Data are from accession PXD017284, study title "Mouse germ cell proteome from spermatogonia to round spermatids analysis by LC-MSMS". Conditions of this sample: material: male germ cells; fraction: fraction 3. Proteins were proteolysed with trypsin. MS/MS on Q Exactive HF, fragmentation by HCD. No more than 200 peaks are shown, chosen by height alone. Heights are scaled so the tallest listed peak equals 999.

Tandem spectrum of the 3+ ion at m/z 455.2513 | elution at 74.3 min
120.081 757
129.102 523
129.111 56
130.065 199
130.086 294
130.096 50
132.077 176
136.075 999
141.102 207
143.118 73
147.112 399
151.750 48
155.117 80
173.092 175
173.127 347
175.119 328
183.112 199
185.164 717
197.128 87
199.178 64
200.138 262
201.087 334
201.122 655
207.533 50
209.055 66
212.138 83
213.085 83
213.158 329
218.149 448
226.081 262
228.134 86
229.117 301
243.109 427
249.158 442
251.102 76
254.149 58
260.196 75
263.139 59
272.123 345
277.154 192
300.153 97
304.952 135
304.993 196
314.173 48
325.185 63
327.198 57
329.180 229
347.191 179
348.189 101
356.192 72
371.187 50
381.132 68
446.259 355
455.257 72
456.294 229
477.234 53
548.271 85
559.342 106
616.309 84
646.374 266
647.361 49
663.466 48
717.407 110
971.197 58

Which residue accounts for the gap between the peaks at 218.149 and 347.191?
The gap amounts to 129.042; the matching residue is glutamate (E) at residue mass 129.043.

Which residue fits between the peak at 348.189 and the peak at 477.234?
The residue mass of glutamate (E) is 129.043, which matches the gap of 129.045.

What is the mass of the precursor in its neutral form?
By the relation M = (m/z − 1.00728) × 3, M is 1362.732 Da.

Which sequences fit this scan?
YIAEAVASIVEAK (prob. 99%)

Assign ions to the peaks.
147.112 y1, 218.149 y2, 347.191 y3, 446.259 y4, 559.342 y5, 646.374 y6, 717.407 y7, 277.154 b2, 348.189 b3, 477.234 b4, 548.271 b5, 129.102 y1-H2O, 130.086 y1-NH3, 200.138 y2-H2O, 201.122 y2-NH3, 329.180 y3-H2O, 249.158 a2, 272.123 AEA internal, 300.153 EAV internal, 136.075 immonium Y

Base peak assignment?
m/z: 136.075 | Ion: immonium Y | Description: the immonium ion of tyrosine

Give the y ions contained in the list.
y1, y2, y3, y4, y5, y6 and y7.

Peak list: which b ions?
b2, b3, b4 and b5.